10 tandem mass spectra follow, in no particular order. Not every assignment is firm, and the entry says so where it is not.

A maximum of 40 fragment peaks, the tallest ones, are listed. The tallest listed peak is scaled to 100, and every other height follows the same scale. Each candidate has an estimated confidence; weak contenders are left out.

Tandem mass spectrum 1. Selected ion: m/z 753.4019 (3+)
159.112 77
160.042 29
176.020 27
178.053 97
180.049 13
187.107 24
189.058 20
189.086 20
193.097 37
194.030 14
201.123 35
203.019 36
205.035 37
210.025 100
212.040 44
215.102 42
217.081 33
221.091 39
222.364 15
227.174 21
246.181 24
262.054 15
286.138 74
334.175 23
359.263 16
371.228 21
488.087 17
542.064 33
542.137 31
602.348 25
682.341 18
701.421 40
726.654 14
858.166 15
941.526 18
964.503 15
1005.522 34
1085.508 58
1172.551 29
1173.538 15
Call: VDAIKETLANDEEKVGADIVK via the M+1 peak, probable, 90%
Formula: C97H165N25O36
Residues whose order the peaks leave open: V1-D2, I4-A9, N10-K14, G16-D18, V20-K21
Peaks accounted for:
- 187.107: a2
- 215.102: b2
- 246.181: y2
- 286.138: b3
- 359.263: y3
- 371.228: int IKE
- 602.348: y6
- 701.421: y7
- 941.526: b9

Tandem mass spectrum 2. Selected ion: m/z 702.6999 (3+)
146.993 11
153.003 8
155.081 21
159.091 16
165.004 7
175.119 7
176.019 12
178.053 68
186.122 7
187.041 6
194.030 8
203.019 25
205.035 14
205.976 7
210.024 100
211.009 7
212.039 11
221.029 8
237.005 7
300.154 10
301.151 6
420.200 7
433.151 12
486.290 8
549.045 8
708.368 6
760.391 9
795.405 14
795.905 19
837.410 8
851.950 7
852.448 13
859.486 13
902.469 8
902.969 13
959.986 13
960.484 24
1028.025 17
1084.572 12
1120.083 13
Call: GKDTIADIITSIRNADMNR via the M+2 peak, probable, 90%
Formula: C86H150N28O31S
Protein's organism: Arabidopsis thaliana
Residues whose order the peaks leave open: G1-K2, A6-D16, M17-N18
Peaks accounted for:
- 175.119: y1
- 186.122: b2
- 301.151: b3
- 420.200: y3
- 795.405: y14^2
- 795.905: y14^2+i
- 851.950: y15^2
- 852.448: y15^2+i
- 902.469: y16^2
- 902.969: y16^2+i
- 959.986: y17^2
- 960.484: y17^2+i

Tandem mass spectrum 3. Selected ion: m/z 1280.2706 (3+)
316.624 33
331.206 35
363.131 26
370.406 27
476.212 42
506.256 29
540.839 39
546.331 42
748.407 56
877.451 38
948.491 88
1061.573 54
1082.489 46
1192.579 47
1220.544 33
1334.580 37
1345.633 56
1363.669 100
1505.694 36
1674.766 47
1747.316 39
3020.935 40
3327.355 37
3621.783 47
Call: MSKEVEDSELADVAAVSAGNNDEIGNMIAEAMSKVGR via the M+1 peak, probable, 90%
Formula: C156H261N45O61S3
Protein's organism: Arabidopsis thaliana
Residues whose order the peaks leave open: M1-E4, V5-L10, A11-D12, V13-V16, S17-I24, G25-M27, A31-M32, S33-K34, V35-R37
Peaks accounted for:
- 331.206: y3
- 476.212: b4
- 546.331: y5
- 748.407: y7
- 877.451: y8
- 948.491: y9
- 1061.573: y10
- 1082.489: y21^2
- 1334.580: b12
- 1345.633: y27^2
- 1363.669: y13
- 1674.766: b16

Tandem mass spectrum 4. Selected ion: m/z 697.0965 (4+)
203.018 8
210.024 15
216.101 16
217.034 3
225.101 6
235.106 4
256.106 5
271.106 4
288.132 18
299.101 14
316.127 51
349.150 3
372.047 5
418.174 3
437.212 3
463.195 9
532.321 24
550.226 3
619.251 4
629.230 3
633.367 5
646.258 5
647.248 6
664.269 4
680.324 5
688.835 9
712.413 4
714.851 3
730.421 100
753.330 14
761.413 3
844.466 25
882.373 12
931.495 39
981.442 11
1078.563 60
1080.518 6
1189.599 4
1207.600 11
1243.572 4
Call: GVVTLEEGKSAENNLYVVEGMQFDR via the M+1 peak, probable, 90%
Formula: C120H190N32O42S
Residues whose order the peaks leave open: G1-N14, G20-Q22, F23-R25
Peaks accounted for:
- 437.212: y3
- 714.851: b14^2
- 753.330: y6
- 882.373: y7
- 981.442: y8
- 1080.518: y9
- 1243.572: y10

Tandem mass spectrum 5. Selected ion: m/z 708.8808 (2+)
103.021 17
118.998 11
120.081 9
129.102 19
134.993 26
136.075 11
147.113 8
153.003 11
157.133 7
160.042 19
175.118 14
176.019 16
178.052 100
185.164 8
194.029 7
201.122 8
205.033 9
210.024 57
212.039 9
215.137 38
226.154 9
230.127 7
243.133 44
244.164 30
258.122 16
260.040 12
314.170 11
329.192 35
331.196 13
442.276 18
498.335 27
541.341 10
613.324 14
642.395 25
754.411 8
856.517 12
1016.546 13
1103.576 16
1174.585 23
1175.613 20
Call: LEASGCTLTVLPGR, confident, 99%
Formula: C60H105N17O20S
Error: +2.0 ppm
Residues whose order the peaks leave open: L1-E2, G5-C6, T7-L8, P12-G13
Peaks accounted for:
- 175.118: y1
- 215.137: a2
- 243.133: b2
- 314.170: b3
- 329.192: y3
- 442.276: y4
- 541.341: y5
- 642.395: y6
- 856.517: y8
- 1016.546: y10
- 1103.576: y11

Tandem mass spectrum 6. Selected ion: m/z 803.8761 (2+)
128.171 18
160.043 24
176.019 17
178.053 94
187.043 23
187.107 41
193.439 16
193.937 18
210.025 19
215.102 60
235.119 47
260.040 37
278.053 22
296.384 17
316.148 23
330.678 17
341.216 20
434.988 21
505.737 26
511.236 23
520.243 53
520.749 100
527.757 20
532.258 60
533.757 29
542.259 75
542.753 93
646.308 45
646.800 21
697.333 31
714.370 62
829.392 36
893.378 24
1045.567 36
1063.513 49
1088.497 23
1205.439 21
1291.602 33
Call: DVTPMPHN(deam)GC(cam)RPPK, probable, 85%; else another sequence or form, unlikely, 15%
Formula: C67H107N21O21S2
Error: -1.0 ppm
Protein's organism: Arabidopsis thaliana
Residues whose order the peaks leave open: D1-V2, P4-M5, P6-H7, G9-R11, P12-K14
Peaks accounted for:
- 187.107: a2
- 215.102: b2
- 316.148: b3
- 341.216: y3
- 532.258: y9^2
- 646.308: y11^2
- 697.333: y6-17
- 714.370: y6
- 829.392: y7
- 893.378: b8
- 1063.513: y9
- 1291.602: y11

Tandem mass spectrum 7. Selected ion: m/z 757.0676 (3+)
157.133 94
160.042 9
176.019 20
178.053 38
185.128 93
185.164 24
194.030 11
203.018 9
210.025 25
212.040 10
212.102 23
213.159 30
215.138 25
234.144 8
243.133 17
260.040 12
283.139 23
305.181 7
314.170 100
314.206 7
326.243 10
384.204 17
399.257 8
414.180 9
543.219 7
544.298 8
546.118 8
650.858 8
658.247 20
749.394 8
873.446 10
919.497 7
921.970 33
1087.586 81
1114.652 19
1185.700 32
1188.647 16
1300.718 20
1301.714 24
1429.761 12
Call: AIELPNAMEN(deam)AGAALIREVASK, probable, 90%
Formula: C97H165N27O33S
Error: +1.1 ppm
Residues whose order the peaks leave open: A1-I2, N6-M8, G12-V19, S21-K22
Peaks accounted for:
- 157.133: a2
- 185.128: b2
- 212.102: int PN
- 215.138: int IE-28
- 234.144: y2
- 243.133: int IE
- 283.139: int PNA
- 305.181: y3
- 314.170: b3
- 414.180: int PNAM
- 543.219: int PNAME
- 650.858: y13^2
- 658.247: int PNAMEN(deam)
- 873.446: y17^2
- 921.970: y18^2
- 1114.652: y11
- 1185.700: y12
- 1300.718: y13
- 1301.714: y13+i
- 1429.761: y14

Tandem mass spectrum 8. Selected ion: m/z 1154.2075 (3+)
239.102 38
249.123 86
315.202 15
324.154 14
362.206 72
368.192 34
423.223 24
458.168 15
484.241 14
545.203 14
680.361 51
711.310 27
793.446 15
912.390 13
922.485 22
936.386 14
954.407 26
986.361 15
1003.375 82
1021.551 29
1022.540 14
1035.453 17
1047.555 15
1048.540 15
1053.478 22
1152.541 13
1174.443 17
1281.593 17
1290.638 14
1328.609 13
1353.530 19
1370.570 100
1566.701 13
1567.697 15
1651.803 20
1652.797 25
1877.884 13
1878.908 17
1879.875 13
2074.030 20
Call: TFLMSDC(cam)VVVEIKEPEP(ox)VPVGNPMDNSGYGY via the M+1 peak, possible, 55%; else TFLMSDC(cam)VVVEIKEPEPVP(ox)VGNPMDNSGYGY via the M+1 peak, unlikely, 15%; else TFLMSDC(cam)VVVEIKEP(ox)EPVPVGNPMDNSGYGY via the M+1 peak, unlikely, 10%; else TFLMSDC(cam)VVVEIKEPEPVPVGNPM(ox)DNSGYGY via the M+1 peak, unlikely, 5%
Protein's organism: Arabidopsis thaliana
Peaks accounted for under the best match:
- 239.102: y2
- 249.123: b2
- 362.206: b3
- 368.192: int PVGN
- 458.168: int NPMD
- 484.241: int KEPE
- 545.203: int PMDNS
- 936.386: b8-18
- 954.407: b8
- 986.361: y9-17
- 1003.375: y9
- 1035.453: b9-18
- 1053.478: b9
- 1152.541: b10
- 1174.443: y11
- 1281.593: b11
- 1353.530: y13-17
- 1370.570: y13
- 1651.803: b14
- 1652.797: b14+i
- 1877.884: b16

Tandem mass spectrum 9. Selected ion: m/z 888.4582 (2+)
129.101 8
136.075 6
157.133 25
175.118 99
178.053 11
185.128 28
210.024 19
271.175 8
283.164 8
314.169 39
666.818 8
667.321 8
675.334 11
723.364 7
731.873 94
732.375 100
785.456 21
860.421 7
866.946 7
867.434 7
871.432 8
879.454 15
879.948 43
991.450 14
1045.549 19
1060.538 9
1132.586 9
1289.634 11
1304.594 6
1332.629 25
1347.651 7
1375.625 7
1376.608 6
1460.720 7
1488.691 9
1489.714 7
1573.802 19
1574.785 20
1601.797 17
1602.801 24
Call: none found

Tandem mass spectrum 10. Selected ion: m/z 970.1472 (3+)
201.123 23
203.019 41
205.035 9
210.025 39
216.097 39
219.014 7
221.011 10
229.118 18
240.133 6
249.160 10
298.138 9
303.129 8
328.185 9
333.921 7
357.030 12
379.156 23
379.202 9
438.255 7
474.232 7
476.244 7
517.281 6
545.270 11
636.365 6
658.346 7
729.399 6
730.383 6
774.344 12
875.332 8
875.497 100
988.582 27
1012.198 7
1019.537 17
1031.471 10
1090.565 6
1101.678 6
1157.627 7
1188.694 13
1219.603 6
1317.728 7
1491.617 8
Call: STNIDGWSAVSDEEVESLLPAAAYALAK via the M+1 peak, probable, 90%
Formula: C128H199N31O46
Residues whose order the peaks leave open: S1-N3, I4-W7, S8-V10, S11-E14, P20-A22, A23-K28
Peaks accounted for:
- 201.123: y2-17
- 240.133: int PAA
- 303.129: b3
- 438.255: y9^2
- 474.232: int PAAAY
- 545.270: int PAAAYA
- 636.365: y6
- 774.344: b7
- 875.497: y9
- 988.582: y10
- 1031.471: b10
- 1101.678: y11
- 1188.694: y12
- 1317.728: y13
- 1491.617: b14

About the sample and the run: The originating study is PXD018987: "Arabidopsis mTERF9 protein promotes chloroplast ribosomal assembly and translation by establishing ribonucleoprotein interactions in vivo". Sampled organism(s): Arabidopsis thaliana. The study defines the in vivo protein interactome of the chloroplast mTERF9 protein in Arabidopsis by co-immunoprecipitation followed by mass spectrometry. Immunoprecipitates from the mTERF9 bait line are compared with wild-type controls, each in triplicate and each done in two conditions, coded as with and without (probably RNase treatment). Peptides were generated by digestion with trypsin. MS used: Q Exactive.